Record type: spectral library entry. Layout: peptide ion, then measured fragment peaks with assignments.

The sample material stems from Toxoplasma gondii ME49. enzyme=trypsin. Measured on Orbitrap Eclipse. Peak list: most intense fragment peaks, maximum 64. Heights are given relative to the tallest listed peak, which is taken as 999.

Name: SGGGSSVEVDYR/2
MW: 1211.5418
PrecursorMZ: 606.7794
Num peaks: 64
86.10 95
110.07 52
117.07 64 a2
129.07 80
129.10 198
145.06 173 b2
157.06 75
175.12 146 y1
202.08 152 b3
214.08 80
226.08 58
229.12 51 internal VE
231.11 50 a4
240.10 99
259.10 114 b4
283.10 49
288.20 92
293.09 49
300.13 48
301.12 61
311.10 53
328.12 80 b5-H2O
329.19 81
338.18 767 y2
346.14 52 b5
397.15 57
415.16 54 b6-H2O
453.21 136 y3
466.25 58
487.26 133
496.22 56
514.23 47 b7-H2O
535.28 104
535.78 999
552.28 290 y4
579.34 64
594.95 53
597.79 170
600.63 134
647.33 58
648.35 56
666.82 74
667.33 123
675.33 96
678.41 49
681.32 863 y5
715.83 51
716.33 82
724.33 64
724.84 159
780.39 456 y6
781.38 92
797.35 46
798.33 46
803.39 132
867.42 748 y7
932.49 69
936.45 56 y8-H2O
954.45 285 y8
972.50 47
973.50 122
1011.48 197 y9
1068.49 138 y10
1118.55 48
Probability correct: 99%